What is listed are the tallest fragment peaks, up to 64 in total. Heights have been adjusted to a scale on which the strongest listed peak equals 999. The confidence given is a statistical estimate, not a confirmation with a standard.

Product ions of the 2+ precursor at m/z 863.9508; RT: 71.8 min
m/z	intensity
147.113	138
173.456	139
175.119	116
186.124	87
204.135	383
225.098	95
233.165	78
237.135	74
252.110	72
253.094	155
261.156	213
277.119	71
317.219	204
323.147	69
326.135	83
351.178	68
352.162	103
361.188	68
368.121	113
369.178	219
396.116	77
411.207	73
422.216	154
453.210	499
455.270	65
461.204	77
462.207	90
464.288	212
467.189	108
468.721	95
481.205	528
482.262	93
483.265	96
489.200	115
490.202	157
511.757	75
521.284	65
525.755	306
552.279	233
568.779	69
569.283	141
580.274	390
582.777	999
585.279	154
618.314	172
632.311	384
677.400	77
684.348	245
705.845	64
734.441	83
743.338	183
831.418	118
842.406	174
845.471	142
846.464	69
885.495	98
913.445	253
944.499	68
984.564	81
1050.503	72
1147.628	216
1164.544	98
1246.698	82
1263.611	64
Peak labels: 147.113 -> y1 +K | 204.135 -> y2 +G | 317.219 -> y3 +I | 464.288 -> y4 +F | 677.400 -> y6 +NV | 885.495 -> y8 +AH | 984.564 -> y9 +V | 1147.628 -> y10 +Y | 1246.698 -> y11 +V | 481.205 -> b4 | 580.274 -> b5 +V | 743.338 -> b6 +Y | 842.406 -> b7 +V | 913.445 -> b8 +A | 1050.503 -> b9 +H | 525.755 -> b9^2 | 1164.544 -> b10 +N | 582.777 -> b10^2 | 1263.611 -> b11 +V | 632.311 -> b11^2 | 705.845 -> b12^2 +F | 186.124 -> y2-H2O | 326.135 -> b3-H2O | 453.210 -> a4 | 552.279 -> a5 | 225.098 -> internal-DH-CO | 237.135 -> internal-HV | 252.110 -> internal-HN | 253.094 -> internal-DH | 323.147 -> internal-AHN | 351.178 -> internal-HNV | 352.162 -> internal-DHV | 361.188 -> internal-NVF | 368.121 -> internal-DDH | 422.216 -> internal-VAHN | 467.189 -> internal-DDHV
Rank 1: IDDHVYVAHNVFIGK
Reliability: 99%
Modified residues: none
Explained intensity: 69%
Bond coverage: 11 of 14
From protein: Putative UDP-3-O-[3-hydroxymyristoyl] glucosamine N-acyltransferase (lpxD2, D5RFG9)
Protein positions: 220-234
Species: Fusobacterium nucleatum
Observed mass: 1725.887 Da
Order not shown by the fragments: I1-H4

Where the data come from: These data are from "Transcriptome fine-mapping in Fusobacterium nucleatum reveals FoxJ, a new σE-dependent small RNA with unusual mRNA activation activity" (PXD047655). Organism of origin: Fusobacterium nucleatum subsp. nucleatum ATCC 23726. Recorded for this sample: strain: ATCC 23726; material: cells; genome: NZ_CP028109.1. Enzyme: trypsin. Which instrument and fragmentation? Orbitrap Fusion and HCD.